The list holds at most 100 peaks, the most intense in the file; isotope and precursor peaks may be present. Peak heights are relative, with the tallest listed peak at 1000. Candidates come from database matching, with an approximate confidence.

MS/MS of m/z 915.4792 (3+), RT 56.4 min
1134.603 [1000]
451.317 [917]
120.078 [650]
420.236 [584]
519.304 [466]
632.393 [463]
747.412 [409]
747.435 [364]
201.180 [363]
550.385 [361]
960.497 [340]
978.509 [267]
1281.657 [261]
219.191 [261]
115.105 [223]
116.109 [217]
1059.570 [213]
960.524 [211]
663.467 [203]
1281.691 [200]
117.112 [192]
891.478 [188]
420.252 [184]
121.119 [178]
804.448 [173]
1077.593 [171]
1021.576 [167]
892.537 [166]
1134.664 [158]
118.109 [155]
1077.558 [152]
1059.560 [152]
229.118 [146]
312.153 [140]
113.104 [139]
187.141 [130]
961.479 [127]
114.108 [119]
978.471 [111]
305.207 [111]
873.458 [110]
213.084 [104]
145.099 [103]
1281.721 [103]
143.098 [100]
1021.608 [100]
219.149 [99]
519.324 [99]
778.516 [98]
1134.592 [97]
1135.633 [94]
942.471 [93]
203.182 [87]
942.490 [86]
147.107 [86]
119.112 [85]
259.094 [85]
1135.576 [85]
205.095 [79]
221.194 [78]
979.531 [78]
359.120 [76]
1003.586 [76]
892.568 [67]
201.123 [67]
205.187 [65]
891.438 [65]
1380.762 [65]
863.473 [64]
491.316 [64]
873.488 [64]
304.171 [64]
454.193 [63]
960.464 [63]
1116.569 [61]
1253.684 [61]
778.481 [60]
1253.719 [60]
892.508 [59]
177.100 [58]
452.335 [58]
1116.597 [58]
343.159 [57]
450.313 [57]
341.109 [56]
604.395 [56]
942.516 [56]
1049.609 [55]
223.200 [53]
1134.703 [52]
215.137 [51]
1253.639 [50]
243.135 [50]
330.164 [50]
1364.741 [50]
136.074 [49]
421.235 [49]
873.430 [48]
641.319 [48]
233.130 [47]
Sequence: (+304.21)-DVLDGSSVGFVETLENDLVK(+304.21)
Reliability: 99%
Modified residues: an iTRAQ 8-plex tag on the N-terminus and an iTRAQ 8-plex tag on K20
Explained intensity: 54%
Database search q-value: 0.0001
Precursor neutral mass: 2743.416 Da
Order not shown by the fragments: E12-T13
Peak identities: y1+ at 451.317, y2+ at 550.385, y3+ at 663.467, y4+ at 778.481, y5+ at 892.537, y6+ at 1021.576, y7+ at 1134.664, y9+ at 1364.741, b1+ at 420.236, b2+ at 519.304, b3+ at 632.393, b4+ at 747.412, b5+ at 804.448, b6+ at 891.478, b7+ at 978.509, b8+ at 1077.558, b9+ at 1134.592, b10+ at 1281.657, y6-H2O+ at 1003.586, b6-H2O+ at 873.458, b7-H2O+ at 960.497, b8-H2O+ at 1059.560, b9-H2O+ at 1116.597, a2+ at 491.316, a3+ at 604.395, a6+ at 863.473, internal GF-CO at 177.100, internal LD-CO at 201.123, internal GF at 205.095, internal TL at 215.137, internal LD at 229.118, internal LE at 243.135, internal VET-H2O at 312.153, internal VET at 330.164, internal END-H2O at 341.109, internal NDL at 343.159, internal END at 359.120, reporter at 113.104, reporter at 114.108, reporter at 115.105, reporter at 116.109, reporter at 117.112, reporter at 118.109, reporter at 119.112, reporter at 121.119, b1+ isotope at 421.235

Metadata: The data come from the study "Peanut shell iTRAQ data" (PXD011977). The sample is from Arachis hypogaea. Recorded for this sample: run type: fraction series; material: shell; extract: high-pH reversed-phase peptide fraction; itraq channels: mixed treatment conditions. Protease used: trypsin. What were the spectra measured on? TripleTOF 5600.